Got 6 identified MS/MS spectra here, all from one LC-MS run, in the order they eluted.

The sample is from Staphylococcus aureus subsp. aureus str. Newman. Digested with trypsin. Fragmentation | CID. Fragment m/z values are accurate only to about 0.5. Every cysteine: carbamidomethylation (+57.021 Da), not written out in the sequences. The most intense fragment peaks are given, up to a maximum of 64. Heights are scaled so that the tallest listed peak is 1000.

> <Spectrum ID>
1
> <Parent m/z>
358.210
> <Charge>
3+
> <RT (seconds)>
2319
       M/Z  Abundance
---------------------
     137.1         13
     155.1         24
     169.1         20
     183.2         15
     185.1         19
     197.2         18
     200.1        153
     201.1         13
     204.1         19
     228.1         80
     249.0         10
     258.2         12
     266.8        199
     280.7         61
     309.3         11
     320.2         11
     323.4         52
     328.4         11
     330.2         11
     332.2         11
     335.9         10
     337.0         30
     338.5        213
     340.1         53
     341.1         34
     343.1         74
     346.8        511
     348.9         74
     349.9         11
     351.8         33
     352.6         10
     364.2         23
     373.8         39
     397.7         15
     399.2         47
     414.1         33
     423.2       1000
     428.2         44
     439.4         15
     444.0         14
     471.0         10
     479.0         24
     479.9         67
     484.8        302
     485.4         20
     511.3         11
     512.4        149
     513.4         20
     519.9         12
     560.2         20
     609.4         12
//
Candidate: NIVHIGHFK[+8.0142], probability 0.99
Backbone bonds with an ion: 4 of 8
Order not fixed by the main ion series: H4-F8
Ions assigned: y7^2+ at 423.2; a2 at 200.1; b2 at 228.1; y8^2+ at 479.9; y6^2+ at 373.8; y1 at 155.1

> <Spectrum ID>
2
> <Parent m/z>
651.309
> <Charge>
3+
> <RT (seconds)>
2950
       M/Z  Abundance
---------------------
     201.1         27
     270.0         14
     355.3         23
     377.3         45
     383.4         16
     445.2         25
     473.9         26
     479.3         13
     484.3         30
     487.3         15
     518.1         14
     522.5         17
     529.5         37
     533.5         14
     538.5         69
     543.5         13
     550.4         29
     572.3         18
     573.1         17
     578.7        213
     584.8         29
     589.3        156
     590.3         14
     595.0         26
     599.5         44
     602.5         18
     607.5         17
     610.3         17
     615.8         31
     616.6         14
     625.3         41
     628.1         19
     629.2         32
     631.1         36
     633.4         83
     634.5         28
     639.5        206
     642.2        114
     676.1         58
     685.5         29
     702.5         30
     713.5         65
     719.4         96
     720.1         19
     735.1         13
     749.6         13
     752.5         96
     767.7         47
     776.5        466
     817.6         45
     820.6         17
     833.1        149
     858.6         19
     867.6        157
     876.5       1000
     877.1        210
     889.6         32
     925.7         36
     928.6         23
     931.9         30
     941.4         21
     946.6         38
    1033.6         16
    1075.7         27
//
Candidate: AESINSTYEHQTSYVSK[+8.0142], probability 0.99
Backbone bonds with an ion: 6 of 16
Order not fixed by the main ion series: A1-E2, Y8-K17
Ions assigned: y15^2+ at 876.5; y13^2+ at 776.5; y15-H2O^3+ at 578.7; y15-H2O^2+ at 867.6; y14^2+ at 833.1; y12^2+ at 719.4; y11^2+ at 676.1; y10^2+ at 625.3; b2 at 201.1

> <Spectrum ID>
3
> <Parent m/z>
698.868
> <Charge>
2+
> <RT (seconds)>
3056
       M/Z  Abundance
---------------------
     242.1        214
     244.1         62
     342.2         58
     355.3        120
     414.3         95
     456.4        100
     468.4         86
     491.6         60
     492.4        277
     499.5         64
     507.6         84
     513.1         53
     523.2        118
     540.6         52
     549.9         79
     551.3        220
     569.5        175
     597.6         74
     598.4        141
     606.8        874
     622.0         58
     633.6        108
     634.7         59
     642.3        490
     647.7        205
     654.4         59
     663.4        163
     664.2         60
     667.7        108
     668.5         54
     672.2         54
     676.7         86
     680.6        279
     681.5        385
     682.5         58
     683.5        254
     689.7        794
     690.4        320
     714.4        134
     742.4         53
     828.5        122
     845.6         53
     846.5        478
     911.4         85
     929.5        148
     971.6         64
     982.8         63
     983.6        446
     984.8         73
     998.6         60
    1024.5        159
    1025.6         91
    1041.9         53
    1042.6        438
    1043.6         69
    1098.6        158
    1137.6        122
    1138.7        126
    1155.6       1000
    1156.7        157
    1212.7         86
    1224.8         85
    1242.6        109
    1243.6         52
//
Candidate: LANDHYNTLISK[+8.0142], probability 0.99
Backbone bonds with an ion: 11 of 11
Order not fixed by the main ion series: none
Ions assigned: b10 at 1155.6; y10^2+ at 606.8; prec-H2O^2+ at 689.7; y11^2+ at 642.3; y7 at 846.5; y8 at 983.6; b9 at 1042.6; y8^2+ at 492.4; y6 at 683.5; b5 at 551.3; y2 at 242.1; y5 at 569.5; b9-H2O at 1024.5; y9 at 1098.6; b10 M+1 at 1156.7; b8 at 929.5; b6 at 714.4; b10-NH3 at 1138.7; b10-H2O at 1137.6; b7 or y7-H2O at 828.5; y3 at 355.3; b11 at 1242.6; b4 at 414.3; b9-H2O M+1 at 1025.6; y10 at 1212.7; y4 at 468.4; b8-H2O at 911.4; y9^2+ at 549.9; y8 M+1 at 984.8; b9 M+1 at 1043.6; y6^2+ at 342.2; b11 M+1 at 1243.6

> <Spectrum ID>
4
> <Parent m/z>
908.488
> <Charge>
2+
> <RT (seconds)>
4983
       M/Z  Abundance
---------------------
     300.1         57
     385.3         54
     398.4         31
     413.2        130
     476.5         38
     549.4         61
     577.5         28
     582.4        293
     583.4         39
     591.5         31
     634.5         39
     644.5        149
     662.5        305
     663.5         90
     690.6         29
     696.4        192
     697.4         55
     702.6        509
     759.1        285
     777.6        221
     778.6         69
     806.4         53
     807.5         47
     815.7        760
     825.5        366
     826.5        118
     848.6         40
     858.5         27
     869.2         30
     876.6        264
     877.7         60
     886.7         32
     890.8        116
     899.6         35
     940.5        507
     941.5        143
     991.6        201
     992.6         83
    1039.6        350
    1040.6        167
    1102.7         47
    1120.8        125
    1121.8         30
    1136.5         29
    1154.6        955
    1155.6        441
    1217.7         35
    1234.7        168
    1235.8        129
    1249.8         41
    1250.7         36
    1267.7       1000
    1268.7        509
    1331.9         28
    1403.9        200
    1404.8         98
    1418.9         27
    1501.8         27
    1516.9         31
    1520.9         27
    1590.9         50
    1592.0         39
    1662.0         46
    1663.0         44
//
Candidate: ADILK[+8.0142]LDVDENPSTAAK[+8.0142], probability 0.99
Backbone bonds with an ion: 14 of 16
Order not fixed by the main ion series: A1-D2, T14-A15
Ions assigned: y12 at 1267.7; y11 at 1154.6; y15^2+ at 815.7; y13^2+ at 702.6; y12 M+1 at 1268.7; y9 at 940.5; y11 M+1 at 1155.6; y8 at 825.5; y10 at 1039.6; b6 at 662.5; y6 at 582.4; y14^2+ at 759.1; b8 at 876.6; b7 at 777.6; b9 at 991.6; y13 at 1403.9; y7 at 696.4; b11 at 1234.7; y10 M+1 at 1040.6; b6-H2O at 644.5; y9 M+1 at 941.5; b4 or y8^2+ at 413.2; b11 M+1 at 1235.8; b10 at 1120.8; y8 M+1 at 826.5; y13 M+1 at 1404.8; b6 M+1 at 663.5; b9 M+1 at 992.6; b7 M+1 at 778.6; b5 at 549.4; b8 M+1 at 877.7; y7 M+1 at 697.4; a4 at 385.3; b15 at 1590.9; b10-H2O at 1102.7; b16 at 1662.0; b16 M+1 at 1663.0; y12-H2O at 1249.8; a8 at 848.6; b15 M+1 at 1592.0; y6 M+1 at 583.4; prec-H2O^2+ at 899.6; b11-NH3 at 1217.7; y4 at 398.4; y14 at 1516.9; b10 M+1 at 1121.8; b12 at 1331.9; b14-H2O at 1501.8; b13 at 1418.9; b8-H2O at 858.5

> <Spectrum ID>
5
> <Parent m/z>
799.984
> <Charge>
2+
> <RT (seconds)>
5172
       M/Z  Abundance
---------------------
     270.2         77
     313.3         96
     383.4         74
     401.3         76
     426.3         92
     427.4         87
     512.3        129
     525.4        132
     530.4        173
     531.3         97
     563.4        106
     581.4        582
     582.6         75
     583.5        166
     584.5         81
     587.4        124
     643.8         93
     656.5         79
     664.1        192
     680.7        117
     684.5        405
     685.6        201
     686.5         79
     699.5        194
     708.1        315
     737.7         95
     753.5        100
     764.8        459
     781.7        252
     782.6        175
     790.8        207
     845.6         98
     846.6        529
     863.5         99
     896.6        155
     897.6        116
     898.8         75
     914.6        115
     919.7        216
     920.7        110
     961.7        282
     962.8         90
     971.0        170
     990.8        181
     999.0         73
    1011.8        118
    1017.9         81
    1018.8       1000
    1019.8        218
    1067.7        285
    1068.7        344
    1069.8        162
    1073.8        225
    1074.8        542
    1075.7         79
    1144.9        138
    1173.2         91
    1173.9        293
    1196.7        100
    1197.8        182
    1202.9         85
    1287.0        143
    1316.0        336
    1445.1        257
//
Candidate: LAQLVIDR[+10.0083]VPSIEK[+8.0142], probability 0.99
Backbone bonds with an ion: 11 of 13
Order not fixed by the main ion series: L1-A2, P10-S11
Ions assigned: b9 at 1018.8; y5 at 581.4; y9 at 1074.8; y7 at 846.6; b12 at 1316.0; y12^2+ at 708.1; y10 at 1173.9; y8 at 961.7; b13 at 1445.1; b9 M+1 at 1019.8; b8 at 919.7; a9 at 990.8; y11 at 1287.0; b5 at 525.4; y6 at 680.7; b8 M+1 at 920.7; y5-H2O at 563.4; b7 at 753.5; b3 at 313.3; b4 at 426.3; y8 M+1 at 962.8; b11 at 1202.9; y9 M+1 at 1075.7; y5 M+1 at 582.6

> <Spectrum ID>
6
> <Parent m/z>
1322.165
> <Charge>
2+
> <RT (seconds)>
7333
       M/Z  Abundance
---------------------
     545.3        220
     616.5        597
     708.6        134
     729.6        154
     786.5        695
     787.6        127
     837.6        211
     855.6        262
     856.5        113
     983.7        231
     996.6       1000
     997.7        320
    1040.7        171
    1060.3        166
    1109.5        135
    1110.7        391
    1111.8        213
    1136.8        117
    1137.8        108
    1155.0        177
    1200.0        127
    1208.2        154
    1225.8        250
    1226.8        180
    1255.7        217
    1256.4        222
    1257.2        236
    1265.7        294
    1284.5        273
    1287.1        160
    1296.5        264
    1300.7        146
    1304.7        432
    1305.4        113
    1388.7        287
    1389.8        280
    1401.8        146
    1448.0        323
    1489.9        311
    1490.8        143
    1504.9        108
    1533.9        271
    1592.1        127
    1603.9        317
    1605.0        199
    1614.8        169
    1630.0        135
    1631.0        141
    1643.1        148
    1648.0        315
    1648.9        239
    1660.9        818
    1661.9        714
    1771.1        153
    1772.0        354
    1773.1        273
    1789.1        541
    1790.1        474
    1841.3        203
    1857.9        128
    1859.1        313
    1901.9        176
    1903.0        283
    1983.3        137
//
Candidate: NPTLSQTIQGNTYDNPIGLAAGFDK[+8.0142], probability 0.99
Backbone bonds with an ion: 13 of 24
Order not fixed by the main ion series: N1-T7, P16-I17, A21-K25
Ions assigned: y10 at 996.6; y16 at 1660.9; y16 M+1 at 1661.9; y8 at 786.5; y6 at 616.5; y17 at 1789.1; y17 M+1 at 1790.1; y11 at 1110.7; y17-NH3 at 1772.0; y10 M+1 at 997.7; y15 at 1603.9; b15 at 1648.0; y14 at 1489.9; y13 at 1388.7; y13 M+1 at 1389.8; y17-NH3 M+1 at 1773.1; b14 at 1533.9; b8 at 855.6; y12 at 1225.8; b15 M+1 at 1648.9; b9 at 983.7; y24-H2O^2+ at 1256.4; y5 at 545.3; b12 at 1255.7; y11 M+1 at 1111.8; b8-H2O at 837.6; y15 M+1 at 1605.0; y12 M+1 at 1226.8; y18 at 1901.9; b10 at 1040.7; y7 at 729.6; y17-H2O at 1771.1; b13-NH3 at 1401.8; y14 M+1 at 1490.8; b17 at 1857.9; y8 M+1 at 787.6; b11-H2O at 1136.8; b8 M+1 at 856.5